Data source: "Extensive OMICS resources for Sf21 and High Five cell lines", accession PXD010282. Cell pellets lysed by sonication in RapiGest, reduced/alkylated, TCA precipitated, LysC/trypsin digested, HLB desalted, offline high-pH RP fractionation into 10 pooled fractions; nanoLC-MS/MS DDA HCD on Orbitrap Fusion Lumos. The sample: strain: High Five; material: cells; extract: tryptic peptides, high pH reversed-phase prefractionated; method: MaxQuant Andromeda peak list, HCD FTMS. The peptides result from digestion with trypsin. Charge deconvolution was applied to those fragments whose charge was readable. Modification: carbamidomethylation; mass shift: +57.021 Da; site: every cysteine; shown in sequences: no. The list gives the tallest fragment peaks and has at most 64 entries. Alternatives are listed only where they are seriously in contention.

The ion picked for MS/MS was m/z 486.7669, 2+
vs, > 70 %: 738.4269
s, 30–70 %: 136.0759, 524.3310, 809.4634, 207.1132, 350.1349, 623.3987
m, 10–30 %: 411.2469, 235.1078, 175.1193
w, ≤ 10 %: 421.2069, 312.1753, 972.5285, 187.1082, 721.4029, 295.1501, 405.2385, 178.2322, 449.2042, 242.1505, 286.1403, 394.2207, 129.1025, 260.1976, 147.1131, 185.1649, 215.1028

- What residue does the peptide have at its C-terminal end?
  Arginine, R.

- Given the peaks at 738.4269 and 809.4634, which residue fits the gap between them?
  Between the peaks lies a gap of 71.0365, matching alanine (A), for which the residue mass is 71.0371.

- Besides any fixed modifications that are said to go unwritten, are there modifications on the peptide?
  The answer is no.

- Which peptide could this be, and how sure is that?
  YADVIVHR [high, 99%]

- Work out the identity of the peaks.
  136.0759: immonium Y
175.1193: y1
187.1082: int(DV-CO)
207.1132: a2
215.1028: int(DV)
235.1078: b2
286.1403: int(ADV)
295.1501: y2-NH3
312.1753: y2
350.1349: b3
394.2207: y3-NH3
405.2385: y7^2
411.2469: y3
421.2069: a4
449.2042: b4
524.3310: y4
623.3987: y5
721.4029: y6-NH3
738.4269: y6
809.4634: y7
972.5285: precursor

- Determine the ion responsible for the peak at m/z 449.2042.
  For m/z 449.2042, the assignment is b4: the first 4 residues (YADV), charge 1+.

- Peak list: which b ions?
  b2, b3 and b4.